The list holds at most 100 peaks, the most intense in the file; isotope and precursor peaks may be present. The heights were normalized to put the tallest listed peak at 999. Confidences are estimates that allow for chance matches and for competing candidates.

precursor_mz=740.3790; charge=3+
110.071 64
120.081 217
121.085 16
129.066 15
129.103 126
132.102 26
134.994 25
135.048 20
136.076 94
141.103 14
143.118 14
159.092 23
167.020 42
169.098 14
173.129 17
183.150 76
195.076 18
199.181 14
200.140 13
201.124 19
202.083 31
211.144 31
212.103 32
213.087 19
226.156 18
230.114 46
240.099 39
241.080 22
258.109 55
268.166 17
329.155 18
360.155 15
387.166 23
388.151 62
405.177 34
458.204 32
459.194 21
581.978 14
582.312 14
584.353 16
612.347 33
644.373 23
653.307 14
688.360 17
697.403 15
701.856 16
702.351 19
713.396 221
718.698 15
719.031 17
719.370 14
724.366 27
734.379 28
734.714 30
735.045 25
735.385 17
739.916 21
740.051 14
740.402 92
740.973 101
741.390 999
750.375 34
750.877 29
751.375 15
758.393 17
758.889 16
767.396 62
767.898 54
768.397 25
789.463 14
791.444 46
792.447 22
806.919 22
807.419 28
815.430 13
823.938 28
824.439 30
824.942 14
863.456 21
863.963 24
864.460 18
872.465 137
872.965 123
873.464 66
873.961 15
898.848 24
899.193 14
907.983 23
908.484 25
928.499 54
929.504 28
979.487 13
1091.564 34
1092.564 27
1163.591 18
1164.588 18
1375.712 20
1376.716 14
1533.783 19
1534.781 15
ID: QEFAPLGTGGGLYHFRDQIL, 0.99
PTMs: none | Chemical formula: C102H151N27O29 | Monoisotopic mass: 2218.1171 Da | Precursor mass error: -0.9 ppm | Neutral mass: 2218.115 Da | Order not shown by the fragments: Q1-E2, G7-T8, G9-L12, R16-I19
Annotated peaks: 110.07 H immonium | 120.08 F immonium | 121.09 F immonium+i | 132.10 y1 | 136.08 Y immonium | 141.10 internal AP-28 | 169.10 internal AP | 183.15 internal PL-28 | 211.14 internal PL | 230.11 a2 | 240.10 b2-18 | 241.08 b2-17 | 258.11 b2 | 268.17 internal PLG | 387.17 b3-18 | 388.15 b3-17 | 405.18 b3 | 458.20 b4-18 | 644.37 y5 | 688.36 y12(2+) | 734.38 p-18(3+) | 734.71 p-18(3+)+i | 735.05 p-18(3+)+2i | 735.39 p-18(3+)+3i | 758.39 y14-18(2+) | 758.89 y14-18(2+)+i | 767.40 y14(2+) | 767.90 y14(2+)+i | 768.40 y14(2+)+2i | 791.44 y6 | 792.45 y6+i | 815.43 y15-17(2+) | 823.94 y15(2+) | 824.44 y15(2+)+i | 824.94 y15(2+)+2i | 863.46 y16-18(2+) | 863.96 y16-18(2+)+i | 864.46 y16-18(2+)+2i | 872.47 y16(2+) | 872.97 y16(2+)+i | 873.46 y16(2+)+2i | 873.96 y16(2+)+3i | 907.98 y17(2+) | 908.48 y17(2+)+i | 928.50 y7 | 929.50 y7+i | 1091.56 y8 | 1092.56 y8+i | 1375.71 y12 | 1376.72 y12+i | 1533.78 y14 | 1534.78 y14+i

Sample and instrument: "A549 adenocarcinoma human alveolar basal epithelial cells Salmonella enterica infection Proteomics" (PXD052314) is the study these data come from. Species listed for the study: Escherichia coli and Homo sapiens. The sample: strain: A549; material: cells. The peptides were not produced by a protease digestion step. Acquired on Orbitrap Exploris 480 with HCD.